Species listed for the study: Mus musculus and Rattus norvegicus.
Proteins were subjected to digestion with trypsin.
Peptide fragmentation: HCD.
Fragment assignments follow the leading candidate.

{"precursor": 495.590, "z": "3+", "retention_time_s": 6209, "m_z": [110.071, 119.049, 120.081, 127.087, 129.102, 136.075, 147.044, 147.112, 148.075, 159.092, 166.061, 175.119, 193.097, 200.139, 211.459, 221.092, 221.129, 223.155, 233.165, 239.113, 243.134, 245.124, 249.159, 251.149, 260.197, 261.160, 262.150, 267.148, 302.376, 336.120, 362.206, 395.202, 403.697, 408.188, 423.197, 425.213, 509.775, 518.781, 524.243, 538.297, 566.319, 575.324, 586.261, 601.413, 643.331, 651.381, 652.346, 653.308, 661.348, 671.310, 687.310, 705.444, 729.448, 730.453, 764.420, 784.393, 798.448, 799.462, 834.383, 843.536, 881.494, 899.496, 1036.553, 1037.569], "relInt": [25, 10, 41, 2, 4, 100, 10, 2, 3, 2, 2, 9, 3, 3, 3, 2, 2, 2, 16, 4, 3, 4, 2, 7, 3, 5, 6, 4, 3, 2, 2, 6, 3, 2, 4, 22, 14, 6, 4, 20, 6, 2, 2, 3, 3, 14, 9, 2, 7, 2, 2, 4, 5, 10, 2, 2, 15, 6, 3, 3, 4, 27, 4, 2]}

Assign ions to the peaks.
175.119 is y1 +R; 262.150 is y2 +S; 425.213 is y3 +Y; 538.297 is y4 +L; 651.381 is y5 +L; 798.448 is y6 +F; 899.496 is y7 +T; 1036.553 is y8 +H; 518.781 is y8 2+; 575.324 is y9 2+ +L; 661.348 is y11 2+ +GD; 221.092 is b2 +YG; 336.120 is b3 +D; 586.261 is b5 +LH; 687.310 is b6 +T; 834.383 is b7 +F; 245.124 is y2-NH3; 408.188 is y3-NH3; 881.494 is y7-H2O; 509.775 is y8-H2O 2+; 566.319 is y9-H2O 2+; 652.346 is y11-H2O 2+; 193.097 is a2; 223.155 is int LH-CO; 233.165 is int FL-CO; 239.113 is int HT; 251.149 is int LH; 261.160 is int FL; 362.206 is int TFL; 423.197 is int GDLH; 110.071 is H immonium; 120.081 is F immonium; 136.075 is Y immonium; 799.462 is y6 13C; 1037.569 is y8 13C

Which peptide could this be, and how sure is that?
YGDLHTFLLYSR
Match probability: 99%

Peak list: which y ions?
y1, y2, y3, y4, y5, y6, y7, y8, y9 and y11.

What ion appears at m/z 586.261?
The m/z 586.261 peak is b5, meaning the first 5 residues (YGDLH), charge 1+.

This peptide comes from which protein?
Tyrosine-protein kinase Mer (Mertk, Q60805, Mus musculus), residues 671 to 682 (other genes whose proteins hold it: 1).

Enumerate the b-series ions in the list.
b2, b3, b5, b6 and b7.